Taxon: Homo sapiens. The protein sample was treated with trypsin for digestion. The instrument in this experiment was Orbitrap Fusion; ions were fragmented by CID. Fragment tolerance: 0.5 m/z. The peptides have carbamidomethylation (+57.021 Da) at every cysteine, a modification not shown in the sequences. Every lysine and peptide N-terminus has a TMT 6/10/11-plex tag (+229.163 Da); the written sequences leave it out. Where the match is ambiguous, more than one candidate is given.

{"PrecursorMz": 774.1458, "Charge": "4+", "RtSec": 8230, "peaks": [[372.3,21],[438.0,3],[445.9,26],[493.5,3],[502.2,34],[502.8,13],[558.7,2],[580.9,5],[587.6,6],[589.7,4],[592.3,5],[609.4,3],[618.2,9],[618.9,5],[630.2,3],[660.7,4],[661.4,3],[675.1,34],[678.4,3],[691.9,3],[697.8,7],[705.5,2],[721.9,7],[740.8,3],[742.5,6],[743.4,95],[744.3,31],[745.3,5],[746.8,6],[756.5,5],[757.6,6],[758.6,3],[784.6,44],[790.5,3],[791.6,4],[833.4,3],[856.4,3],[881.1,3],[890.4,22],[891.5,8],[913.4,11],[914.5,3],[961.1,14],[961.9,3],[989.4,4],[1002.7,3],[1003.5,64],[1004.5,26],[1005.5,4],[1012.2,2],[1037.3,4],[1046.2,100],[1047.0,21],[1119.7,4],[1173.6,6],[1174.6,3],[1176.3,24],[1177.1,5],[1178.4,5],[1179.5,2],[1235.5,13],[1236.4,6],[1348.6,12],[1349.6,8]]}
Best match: GFTGLQGLP(+15.99)GPP(+15.99)GPNGEQGSAGIP(+15.99)GPFGPR
Posterior probability: 30%
Competing matches: something unlisted, 70%
Fragment assignments:
y7 2+: 372.3
b7 2+: 445.9
b8 2+: 502.2
b4: 592.3
y6: 630.2
b5: 705.5
y15 2+: 721.9
y7: 743.4
y7 iso1: 744.3
b6: 833.4
y8: 856.4
b7: 890.4
b7 iso1: 891.5
y9: 913.4
y9 iso1: 914.5
y20 2+: 961.1
y21 2+: 989.4
b8: 1003.5
b8 iso1: 1004.5
y22 2+: 1046.2
b22 2+: 1119.7
b10: 1173.6
b10 iso1: 1174.6
b23 2+: 1176.3